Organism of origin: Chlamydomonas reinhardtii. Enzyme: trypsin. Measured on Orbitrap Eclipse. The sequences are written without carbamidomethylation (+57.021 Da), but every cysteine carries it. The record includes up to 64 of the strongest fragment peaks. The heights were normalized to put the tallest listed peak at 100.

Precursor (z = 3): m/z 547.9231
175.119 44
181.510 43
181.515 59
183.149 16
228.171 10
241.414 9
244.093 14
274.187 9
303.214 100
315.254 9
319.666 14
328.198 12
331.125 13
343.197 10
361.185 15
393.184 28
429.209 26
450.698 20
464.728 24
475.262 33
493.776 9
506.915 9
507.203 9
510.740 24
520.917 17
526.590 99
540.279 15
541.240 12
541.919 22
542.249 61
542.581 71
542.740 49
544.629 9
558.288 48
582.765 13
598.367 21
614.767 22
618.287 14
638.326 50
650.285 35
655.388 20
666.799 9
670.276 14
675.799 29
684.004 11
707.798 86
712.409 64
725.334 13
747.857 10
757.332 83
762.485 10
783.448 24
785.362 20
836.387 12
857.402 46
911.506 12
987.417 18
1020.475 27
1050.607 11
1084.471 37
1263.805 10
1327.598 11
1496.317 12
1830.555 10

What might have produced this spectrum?
KVDAGSPSDM[Oxidation]YGDKR (very high)

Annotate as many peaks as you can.
175.119 = y1; 228.171 = b2; 244.093 = internal DAG; 303.214 = y2; 319.666 = y5++; 331.125 = internal DAGS; 343.197 = b3; 361.185 = y6-CH4SO++; 393.184 = y6++; 450.698 = y7++; 475.262 = y4; 510.740 = y9-CH4SO++; 526.590 = precursor-CH4SO+++; 540.279 = b6-H2O; 541.919 = precursor-H2O+++; 542.249 = precursor-NH3+++; 542.581 = precursor-NH3+++ M+1; 542.740 = y9++; 558.288 = b6; 582.765 = y11-CH4SO++; 614.767 = y11++; 618.287 = y12-CH4SO++; 638.326 = y5; 650.285 = y12++; 670.276 = b13++; 675.799 = y13-CH4SO++; 707.798 = y13++; 725.334 = y14-CH4SO++; 757.332 = y14++; 785.362 = y6; 836.387 = y7-CH4SO; 857.402 = b9; 987.417 = y8; 1020.475 = y9-CH4SO; 1084.471 = y9
Probable co-eluting peptide: KREGEEGAAGGPQVVR (3+, m/z 547.29): 274.187 = y2; 598.367 = y5; 655.388 = y6; 712.409 = y7; 783.448 = y8; 911.506 = y10